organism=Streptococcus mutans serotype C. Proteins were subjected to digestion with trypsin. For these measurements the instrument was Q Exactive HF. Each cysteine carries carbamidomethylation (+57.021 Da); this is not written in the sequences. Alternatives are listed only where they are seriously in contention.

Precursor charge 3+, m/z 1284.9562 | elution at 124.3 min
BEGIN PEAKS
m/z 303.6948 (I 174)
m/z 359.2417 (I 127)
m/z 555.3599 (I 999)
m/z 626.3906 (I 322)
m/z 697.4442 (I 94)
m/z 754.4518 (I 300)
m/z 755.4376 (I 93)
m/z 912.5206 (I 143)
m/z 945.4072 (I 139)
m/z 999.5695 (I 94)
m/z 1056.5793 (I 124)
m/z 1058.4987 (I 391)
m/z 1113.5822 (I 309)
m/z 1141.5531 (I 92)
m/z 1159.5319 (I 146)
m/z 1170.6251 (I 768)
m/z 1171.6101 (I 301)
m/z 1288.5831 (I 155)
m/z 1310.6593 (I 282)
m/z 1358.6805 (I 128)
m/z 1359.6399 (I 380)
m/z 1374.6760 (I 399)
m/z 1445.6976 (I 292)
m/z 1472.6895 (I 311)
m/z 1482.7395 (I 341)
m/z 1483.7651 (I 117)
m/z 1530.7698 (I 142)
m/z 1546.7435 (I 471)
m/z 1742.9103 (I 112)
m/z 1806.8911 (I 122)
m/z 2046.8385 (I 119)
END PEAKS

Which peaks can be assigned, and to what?
y3 +IAR = 359.2417 | y5 +PV = 555.3599 | y6 +A = 626.3906 | y7 +A = 697.4442 | y8 +G = 754.4518 | y10 +GT = 912.5206 | y11 +S = 999.5695 | y12 +G = 1056.5793 | y13 +G = 1113.5822 | y14 +G = 1170.6251 | y16 +GM[Oxidation] = 1374.6760 | y17 +A = 1445.6976 | y18 +T = 1546.7435 | y20 +FI = 1806.8911 | b9 = 945.4072 | b10 +L = 1058.4987 | b11 +T = 1159.5319 | b12 +E = 1288.5831 | b13 +A = 1359.6399 | b14 +L = 1472.6895 | y20-CH4SO = 1742.9103 | b11-H2O = 1141.5531

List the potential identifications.
KAAEESEEALTEALTGADMVFITAGM[Oxidation]GGGSGTGAAPVIAR (prob. 95%)